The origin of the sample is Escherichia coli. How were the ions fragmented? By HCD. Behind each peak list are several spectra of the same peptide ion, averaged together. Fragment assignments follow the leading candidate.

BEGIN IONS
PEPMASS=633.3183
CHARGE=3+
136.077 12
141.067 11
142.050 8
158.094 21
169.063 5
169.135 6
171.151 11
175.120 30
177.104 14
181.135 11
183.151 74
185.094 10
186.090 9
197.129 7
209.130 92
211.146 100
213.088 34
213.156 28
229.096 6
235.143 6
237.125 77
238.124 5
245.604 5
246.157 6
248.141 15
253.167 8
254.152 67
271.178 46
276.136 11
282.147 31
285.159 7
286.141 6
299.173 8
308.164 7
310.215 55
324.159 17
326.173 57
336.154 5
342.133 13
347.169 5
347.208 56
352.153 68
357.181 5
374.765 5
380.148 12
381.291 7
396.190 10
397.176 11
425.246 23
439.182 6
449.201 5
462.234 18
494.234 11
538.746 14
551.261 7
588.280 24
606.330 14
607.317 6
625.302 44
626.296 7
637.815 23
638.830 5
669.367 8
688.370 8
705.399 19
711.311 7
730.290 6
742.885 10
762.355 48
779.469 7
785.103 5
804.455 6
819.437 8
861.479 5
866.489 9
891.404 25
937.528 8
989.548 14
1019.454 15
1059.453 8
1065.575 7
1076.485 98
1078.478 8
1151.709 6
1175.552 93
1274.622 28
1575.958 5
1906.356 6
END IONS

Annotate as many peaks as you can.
[(175.12, "y1 +R"), (246.16, "y2 +A"), (347.21, "y3 +T"), (462.23, "y4 +D"), (625.30, "y5 +Y"), (762.36, "y6 +H"), (891.40, "y7 +E"), (1019.45, "y8 +Q"), (1076.49, "y9 +G"), (538.75, "y9++"), (1175.55, "y10 +V"), (588.28, "y10++"), (1274.62, "y11 +V"), (637.82, "y11++"), (742.89, "y13++ +PL"), (186.09, "b1 +[Carbamidomethyl]-Q"), (299.17, "b2 +L"), (1059.45, "y9-NH3"), (282.15, "b2-NH3"), (396.19, "b3-H2O"), (397.18, "b3-NH3"), (494.23, "b4-NH3"), (606.33, "b5-H2O"), (607.32, "b5-NH3"), (705.40, "b6-H2O"), (989.55, "b9-H2O"), (158.09, "a1"), (271.18, "a2"), (183.15, "PL-CO internal"), (185.09, "DP-CO internal"), (211.15, "PL internal"), (213.09, "DP internal"), (285.16, "VGQ internal"), (310.22, "PLV internal"), (326.17, "LDP internal"), (380.15, "YDT internal"), (425.25, "DPLV internal"), (136.08, "Imm-Y"), (626.30, "y5 isotope")]

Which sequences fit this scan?
#1 [Carbamidomethyl]-QLDPLVVGQEHYDTAR: 0.98

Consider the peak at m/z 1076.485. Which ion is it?
That's y9 at m/z 1076.485, in other words the last 9 residues (GQEHYDTAR), charge 1+.

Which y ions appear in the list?
y1, y2, y3, y4, y5, y6, y7, y8, y9, y10, y11 and y13.

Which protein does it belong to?
ATP synthase subunit beta (atpD, P0ABB4), residues 344 to 359.